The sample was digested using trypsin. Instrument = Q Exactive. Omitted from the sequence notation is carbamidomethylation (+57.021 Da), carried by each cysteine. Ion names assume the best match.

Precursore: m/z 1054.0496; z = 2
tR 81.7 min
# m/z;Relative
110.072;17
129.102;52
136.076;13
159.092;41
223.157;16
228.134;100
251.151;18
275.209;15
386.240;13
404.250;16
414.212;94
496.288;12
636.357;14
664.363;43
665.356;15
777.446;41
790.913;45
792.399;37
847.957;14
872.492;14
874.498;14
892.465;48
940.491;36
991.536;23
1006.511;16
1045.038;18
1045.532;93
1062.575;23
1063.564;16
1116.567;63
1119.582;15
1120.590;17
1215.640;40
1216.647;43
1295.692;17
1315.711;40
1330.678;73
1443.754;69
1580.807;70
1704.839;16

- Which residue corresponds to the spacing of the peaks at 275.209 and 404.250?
  The gap is 129.041, which matches glutamate (E), residue mass 129.043.

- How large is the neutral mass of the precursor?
  Neutral mass = 2 × (m/z − 1.00728) = 2106.085 Da.

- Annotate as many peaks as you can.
  275.209: y2 +KK | 404.250: y3 +E | 792.399: y6 +WSD | 1045.532: y9 +GPV | 1116.567: y10 +A | 1215.640: y11 +V | 1330.678: y12 +D | 1443.754: y13 +L | 1580.807: y14 +H | 790.913: y14^2 | 940.491: y16^2 +WL | 228.134: b2 +VQ | 414.212: b3 +W | 664.363: b5 +LH | 777.446: b6 +L | 892.465: b7 +D | 991.536: b8 +V | 1062.575: b9 +A | 1119.582: b10 +G | 1216.647: b11 +P | 1315.711: b12 +V | 129.102: y1-H2O | 386.240: y3-H2O | 636.357: a5 | 1045.038: p-H2O^2 | 223.157: int LH-CO | 251.151: int LH | 110.072: immonium H | 159.092: immonium W | 1120.590: b10 iso1

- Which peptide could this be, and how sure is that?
  VQWLHLDVAGPVWSDEKK (firm)

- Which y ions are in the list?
  y2, y3, y6, y9, y10, y11, y12, y13, y14 and y16.